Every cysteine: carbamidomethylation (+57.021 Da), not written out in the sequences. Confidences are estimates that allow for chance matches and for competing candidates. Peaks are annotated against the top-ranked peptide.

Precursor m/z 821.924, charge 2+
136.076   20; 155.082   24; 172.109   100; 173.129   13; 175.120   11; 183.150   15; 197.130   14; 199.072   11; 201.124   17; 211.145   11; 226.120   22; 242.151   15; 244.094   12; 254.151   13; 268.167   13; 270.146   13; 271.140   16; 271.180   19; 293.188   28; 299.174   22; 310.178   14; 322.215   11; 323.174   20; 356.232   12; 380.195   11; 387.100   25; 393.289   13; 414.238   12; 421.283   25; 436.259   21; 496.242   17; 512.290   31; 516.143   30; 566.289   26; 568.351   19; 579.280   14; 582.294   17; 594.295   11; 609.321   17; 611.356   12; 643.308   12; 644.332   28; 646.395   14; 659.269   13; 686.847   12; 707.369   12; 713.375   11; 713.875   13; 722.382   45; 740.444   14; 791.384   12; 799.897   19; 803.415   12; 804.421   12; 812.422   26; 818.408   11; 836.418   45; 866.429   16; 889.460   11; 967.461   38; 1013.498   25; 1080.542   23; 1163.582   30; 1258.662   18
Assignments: b3 = 380.195, b10-H2O++ = 582.294, b5 = 594.295, b6 = 707.369, b7-H2O = 818.408, b7 = 836.418, b8 = 967.461, b9 = 1080.542, b10-H2O = 1163.582
Assignment: EHIVDLEMLTVSSIG
Confidence: more likely than not, 80%
Other possibilities: something else [less likely, 20%]

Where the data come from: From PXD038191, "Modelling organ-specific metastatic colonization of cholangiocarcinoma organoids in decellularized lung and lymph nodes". The sample comes from Homo sapiens. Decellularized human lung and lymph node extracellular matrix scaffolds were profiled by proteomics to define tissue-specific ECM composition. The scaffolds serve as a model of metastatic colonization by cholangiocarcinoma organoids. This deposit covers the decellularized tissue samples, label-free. Conditions of this sample: material: decellularized lung tissue. Cleaved with trypsin. Run on Orbitrap Fusion Lumos, fragmented with HCD.